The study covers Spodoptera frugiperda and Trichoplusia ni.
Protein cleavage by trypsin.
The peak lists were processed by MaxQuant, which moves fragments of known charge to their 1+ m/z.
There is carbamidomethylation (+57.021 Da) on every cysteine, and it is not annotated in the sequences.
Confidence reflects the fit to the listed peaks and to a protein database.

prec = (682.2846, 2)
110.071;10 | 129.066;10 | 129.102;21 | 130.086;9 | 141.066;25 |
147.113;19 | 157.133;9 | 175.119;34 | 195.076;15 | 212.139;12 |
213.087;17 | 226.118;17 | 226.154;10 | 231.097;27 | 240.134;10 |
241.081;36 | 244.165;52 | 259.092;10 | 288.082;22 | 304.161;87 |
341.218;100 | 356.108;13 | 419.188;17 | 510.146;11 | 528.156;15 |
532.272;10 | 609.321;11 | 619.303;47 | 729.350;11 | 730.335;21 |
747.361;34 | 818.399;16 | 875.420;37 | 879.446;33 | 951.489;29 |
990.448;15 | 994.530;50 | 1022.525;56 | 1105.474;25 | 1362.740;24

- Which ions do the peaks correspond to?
  - int. GA, 129.066
- y(1), 175.119
- a(2), 231.097
- b(2)-H2O, 241.081
- b(2), 259.092
- int. DDG, 288.082
- y(2), 304.161
- b(3)-H2O, 356.108
- y(3), 419.188
- b(5)-H2O, 528.156
- y(4), 532.272
- y(5), 619.303
- y(6)-H2O, 729.350
- y(6)-NH3, 730.335
- y(6), 747.361
- y(7), 818.399
- y(8), 875.420
- y(9), 990.448
- y(10), 1105.474

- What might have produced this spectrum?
  EEDDGAQSLDER [99%]

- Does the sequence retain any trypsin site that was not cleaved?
  None.